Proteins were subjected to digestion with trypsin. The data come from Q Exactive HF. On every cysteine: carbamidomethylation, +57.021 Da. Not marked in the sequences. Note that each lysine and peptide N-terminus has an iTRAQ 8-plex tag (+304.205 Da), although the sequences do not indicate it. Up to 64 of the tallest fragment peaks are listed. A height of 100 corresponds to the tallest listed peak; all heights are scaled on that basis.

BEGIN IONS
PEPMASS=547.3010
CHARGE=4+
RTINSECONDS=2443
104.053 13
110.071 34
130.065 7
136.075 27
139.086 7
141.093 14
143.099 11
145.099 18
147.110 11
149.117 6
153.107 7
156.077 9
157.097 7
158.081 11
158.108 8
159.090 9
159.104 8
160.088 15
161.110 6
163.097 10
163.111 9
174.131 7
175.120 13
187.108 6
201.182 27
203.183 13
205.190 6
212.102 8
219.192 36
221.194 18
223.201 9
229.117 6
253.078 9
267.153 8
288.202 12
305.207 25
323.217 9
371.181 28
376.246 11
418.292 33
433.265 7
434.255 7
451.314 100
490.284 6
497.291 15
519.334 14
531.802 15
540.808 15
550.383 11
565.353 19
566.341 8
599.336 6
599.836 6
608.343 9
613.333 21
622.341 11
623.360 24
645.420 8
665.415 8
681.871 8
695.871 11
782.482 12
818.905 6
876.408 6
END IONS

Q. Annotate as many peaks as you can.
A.
y1 451.314
y2 550.383
y3 665.415
b1 418.292
b3 645.420
b4 782.482
b6++ 497.291
b7++ 540.808
b8++ 622.341
b9++ 695.871
b11++ 818.905
b7-H2O++ 531.802
b8-H2O++ 613.333
Imm-M 104.053
Imm-H 110.071
Imm-Y 136.075

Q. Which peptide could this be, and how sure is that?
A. LVQHPNSYFMDVK
Assignment confidence: firm, 99%
Other candidates: -

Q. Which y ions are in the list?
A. y1, y2 and y3.

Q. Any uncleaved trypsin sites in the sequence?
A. Zero missed sites.

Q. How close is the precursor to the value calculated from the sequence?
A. Theoretical m/z 547.3027; mass error -3.0 ppm.